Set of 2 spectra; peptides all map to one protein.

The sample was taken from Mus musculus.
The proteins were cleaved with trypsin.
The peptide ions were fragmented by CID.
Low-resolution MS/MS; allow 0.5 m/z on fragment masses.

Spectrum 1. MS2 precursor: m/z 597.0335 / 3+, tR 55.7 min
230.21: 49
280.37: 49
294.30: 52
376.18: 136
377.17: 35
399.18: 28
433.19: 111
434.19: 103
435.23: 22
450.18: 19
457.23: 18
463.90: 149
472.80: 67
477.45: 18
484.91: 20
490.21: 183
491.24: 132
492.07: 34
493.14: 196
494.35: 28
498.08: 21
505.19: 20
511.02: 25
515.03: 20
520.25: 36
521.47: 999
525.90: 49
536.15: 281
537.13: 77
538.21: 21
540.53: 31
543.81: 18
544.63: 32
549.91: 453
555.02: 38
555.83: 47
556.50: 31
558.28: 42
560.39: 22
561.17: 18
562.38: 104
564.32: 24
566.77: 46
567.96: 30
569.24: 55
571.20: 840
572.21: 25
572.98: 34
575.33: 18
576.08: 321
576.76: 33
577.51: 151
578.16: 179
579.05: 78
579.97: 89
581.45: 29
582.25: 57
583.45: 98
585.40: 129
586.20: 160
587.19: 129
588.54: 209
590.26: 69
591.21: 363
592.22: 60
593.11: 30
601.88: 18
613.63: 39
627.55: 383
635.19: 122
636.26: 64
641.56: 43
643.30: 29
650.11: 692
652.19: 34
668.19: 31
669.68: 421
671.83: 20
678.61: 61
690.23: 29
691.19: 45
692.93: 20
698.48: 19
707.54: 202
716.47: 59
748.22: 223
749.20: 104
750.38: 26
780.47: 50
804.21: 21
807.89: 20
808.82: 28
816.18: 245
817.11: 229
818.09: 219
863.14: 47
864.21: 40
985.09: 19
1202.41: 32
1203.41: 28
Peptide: (+229.16)-K(+229.16)PLEDLVC(+57.02)K(+229.16), near certain, 99%
Peak identities: 376.18 is y1, 536.15 is y2, 635.19 is y3, 748.22 is y4, 1202.41 is y8, 463.90 is b4^2, 521.47 is b5^2, 578.16 is b6^2, 627.55 is b7^2, 707.54 is b8^2, 591.21 is precursor-H2O^3, 377.17 is y1 13C, 537.13 is y2 13C, 636.26 is y3 13C, 749.20 is y4 13C, 1203.41 is y8 13C

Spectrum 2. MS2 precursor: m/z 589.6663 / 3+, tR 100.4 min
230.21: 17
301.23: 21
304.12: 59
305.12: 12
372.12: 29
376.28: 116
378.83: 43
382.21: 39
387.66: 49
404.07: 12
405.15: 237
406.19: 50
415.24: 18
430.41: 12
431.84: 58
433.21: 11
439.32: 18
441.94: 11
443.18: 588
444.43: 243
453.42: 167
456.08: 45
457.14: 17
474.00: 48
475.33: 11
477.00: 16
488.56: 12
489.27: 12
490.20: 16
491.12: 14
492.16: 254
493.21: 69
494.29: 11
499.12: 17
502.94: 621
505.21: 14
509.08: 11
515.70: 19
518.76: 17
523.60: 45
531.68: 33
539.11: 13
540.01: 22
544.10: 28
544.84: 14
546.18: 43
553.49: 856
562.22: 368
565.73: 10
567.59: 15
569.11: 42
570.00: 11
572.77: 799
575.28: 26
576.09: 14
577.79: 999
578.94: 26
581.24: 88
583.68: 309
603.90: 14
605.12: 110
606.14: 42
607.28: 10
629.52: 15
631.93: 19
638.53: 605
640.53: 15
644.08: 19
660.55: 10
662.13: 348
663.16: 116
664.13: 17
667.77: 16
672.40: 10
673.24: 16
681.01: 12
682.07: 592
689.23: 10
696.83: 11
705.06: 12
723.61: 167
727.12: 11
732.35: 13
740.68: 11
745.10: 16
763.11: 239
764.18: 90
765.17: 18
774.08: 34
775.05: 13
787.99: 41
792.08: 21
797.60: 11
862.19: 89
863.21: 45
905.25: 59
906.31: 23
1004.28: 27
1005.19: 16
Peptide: (+229.16)-NFLTSLVTGLSTER, near certain, 99%
Peak identities: 304.12 is y2, 405.15 is y3, 492.16 is y4, 605.12 is y5, 662.13 is y6, 763.11 is y7, 382.21 is y7^2, 862.19 is y8, 431.84 is y8^2, 531.68 is y10^2, 792.08 is b5, 905.25 is b6, 453.42 is b6^2, 1004.28 is b7, 502.94 is b7^2, 553.49 is b8^2, 682.07 is b11^2, 544.10 is b8-H2O^2, 572.77 is b9-H2O^2, 638.53 is b10^2 or y12^2, 583.68 is precursor-H2O^3, 406.19 is y3 13C, 493.21 is y4 13C, 606.14 is y5 13C, 663.16 is y6 13C, 764.18 is y7 13C, 863.21 is y8 13C, 906.31 is b6 13C, 1005.19 is b7 13C

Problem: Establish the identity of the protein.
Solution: E3 ubiquitin-protein ligase listerin (Ltn1, Q6A009).